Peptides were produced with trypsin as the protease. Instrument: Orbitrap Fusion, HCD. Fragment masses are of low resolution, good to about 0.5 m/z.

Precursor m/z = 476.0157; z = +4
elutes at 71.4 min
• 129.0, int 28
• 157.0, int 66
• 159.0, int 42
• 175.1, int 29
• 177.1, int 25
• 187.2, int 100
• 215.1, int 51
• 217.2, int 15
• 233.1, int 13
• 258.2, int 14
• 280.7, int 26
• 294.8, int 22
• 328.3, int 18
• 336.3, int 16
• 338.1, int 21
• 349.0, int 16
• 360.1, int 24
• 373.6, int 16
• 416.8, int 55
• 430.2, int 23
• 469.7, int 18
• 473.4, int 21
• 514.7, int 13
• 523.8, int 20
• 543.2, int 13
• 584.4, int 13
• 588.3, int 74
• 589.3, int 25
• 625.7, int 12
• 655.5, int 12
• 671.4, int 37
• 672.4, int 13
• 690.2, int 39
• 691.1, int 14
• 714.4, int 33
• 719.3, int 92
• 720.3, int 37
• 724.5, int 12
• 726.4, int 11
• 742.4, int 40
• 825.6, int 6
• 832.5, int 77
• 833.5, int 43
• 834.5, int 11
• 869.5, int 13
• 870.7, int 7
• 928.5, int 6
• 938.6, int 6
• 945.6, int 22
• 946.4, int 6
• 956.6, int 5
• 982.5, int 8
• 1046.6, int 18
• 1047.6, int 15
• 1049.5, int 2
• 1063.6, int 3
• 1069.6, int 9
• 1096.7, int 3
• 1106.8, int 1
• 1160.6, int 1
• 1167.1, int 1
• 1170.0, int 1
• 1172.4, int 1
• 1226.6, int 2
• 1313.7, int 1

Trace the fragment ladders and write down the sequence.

The precursor ion at m/z 476.0157 carries charge 4+, so its neutral mass is 1900.034 Da.

Series: y; read from: C-terminus; start: water plus a proton (19.018):
y1 175.1: +156.1 = R
y2 338.1: +163.0 = Y
y4 588.3: +250.2 = maybe C + F, or C + M(+15.99), or H + L/I, or S + Y; order not shown
y5 719.3: +131.0 = M
y6 832.5: +113.2 = L/I
y7 945.6: +113.1 = L/I
y8 1046.6: +101.0 = T
Delta (MH+ - last y): 854.4 = an unread stretch

b ions, from the N-terminus, starting at a proton (1.007):
b(n) 430.2: +429.2 = an unread stretch
b(n) 543.2: +113.0 = L/I
b(n) 671.4: +128.2 = K/Q
b(n) 742.4: +71.0 = A
b(n) 956.6: +214.2 = maybe D + V, or L/I + T; order not shown
b(n) 1069.6: +113.0 = L/I
b(n) 1313.7: +244.1 = maybe D + E, or F + P, or L/I + M, or M(+15.99) + P; order not shown

From b 742.4, y 1046.6 and the neutral mass: 113.0 = L/I

These steps get as far as <gap 429.2>L(K/Q)ALTLLM<gap 250.2>YR, leaving the gaps open. L stands for leucine or isoleucine, which have the same mass.

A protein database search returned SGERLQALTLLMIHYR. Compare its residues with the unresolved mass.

Gap 429.2 -> SGER (429.197)
Gap 250.2 -> IH (250.143)
Whole peptide: calculated 1900.035 Da, measured 1900.034.

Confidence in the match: very strong
Fragment assignments:
ion	m/z
y5	719.3
y6	832.5
y4	588.3
y1-H2O	157.0
y6++	416.8
y6 iso1	833.5
b7	742.4
b6	671.4
y5 iso1	720.3
b13++ or a7	714.4
y1	175.1
y4 iso1	589.3
y5++	360.1
b4	430.2
y4++	294.8
y7	945.6
y7++	473.4
y2	338.1
y8++	523.8
b9-H2O++	469.7
y8	1046.6
b6++	336.3
y8 iso1	1047.6
y8-H2O++	514.7
b5	543.2
b6 iso1	672.4
b10	1069.6
y7 iso1	946.4
b9-H2O	938.6
b9	956.6
b12	1313.7